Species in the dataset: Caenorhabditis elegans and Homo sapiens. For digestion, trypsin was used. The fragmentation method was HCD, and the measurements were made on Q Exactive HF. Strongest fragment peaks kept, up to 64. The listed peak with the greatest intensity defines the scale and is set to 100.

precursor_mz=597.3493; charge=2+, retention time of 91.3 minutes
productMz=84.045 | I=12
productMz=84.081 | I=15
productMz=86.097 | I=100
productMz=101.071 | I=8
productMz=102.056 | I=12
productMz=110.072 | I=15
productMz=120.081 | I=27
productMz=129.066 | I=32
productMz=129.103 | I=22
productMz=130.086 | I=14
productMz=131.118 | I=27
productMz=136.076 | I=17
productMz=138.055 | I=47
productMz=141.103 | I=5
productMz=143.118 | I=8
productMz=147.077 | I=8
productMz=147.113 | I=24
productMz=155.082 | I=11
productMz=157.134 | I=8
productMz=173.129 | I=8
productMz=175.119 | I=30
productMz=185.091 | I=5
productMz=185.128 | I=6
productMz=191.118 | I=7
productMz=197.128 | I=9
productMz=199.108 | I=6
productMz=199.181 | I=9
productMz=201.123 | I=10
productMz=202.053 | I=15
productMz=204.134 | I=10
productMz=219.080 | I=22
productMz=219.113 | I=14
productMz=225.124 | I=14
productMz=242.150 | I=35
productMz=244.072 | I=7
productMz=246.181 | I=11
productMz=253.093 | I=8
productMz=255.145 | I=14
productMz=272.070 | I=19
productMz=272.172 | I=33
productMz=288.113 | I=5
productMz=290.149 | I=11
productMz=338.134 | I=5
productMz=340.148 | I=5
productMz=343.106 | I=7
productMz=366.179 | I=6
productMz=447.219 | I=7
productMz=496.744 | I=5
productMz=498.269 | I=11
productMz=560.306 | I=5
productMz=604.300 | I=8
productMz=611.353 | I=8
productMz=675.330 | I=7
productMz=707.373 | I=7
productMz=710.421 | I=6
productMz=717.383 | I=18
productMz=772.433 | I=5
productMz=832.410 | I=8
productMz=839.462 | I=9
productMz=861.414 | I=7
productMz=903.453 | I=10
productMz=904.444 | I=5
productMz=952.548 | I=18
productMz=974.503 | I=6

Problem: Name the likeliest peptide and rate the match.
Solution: LQLEVLHDVK [0.99]

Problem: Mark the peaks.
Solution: 147.113 is y1; 246.181 is y2; 498.269 is y4; 611.353 is y5; 710.421 is y6; 839.462 is y7; 952.548 is y8; 242.150 is b2; 129.103 is y1-H2O; 130.086 is y1-NH3; 225.124 is b2-NH3; 366.179 is LHD internal; 84.045 is imm(E-H2O); 84.081 is imm(K-NH3); 86.097 is imm(L/I); 101.071 is imm(Q); 102.056 is imm(E); 110.072 is imm(H)

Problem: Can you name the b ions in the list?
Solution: b2.

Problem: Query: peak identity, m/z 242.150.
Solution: m/z 242.150 is b2: the first 2 residues (LQ), charge 1+.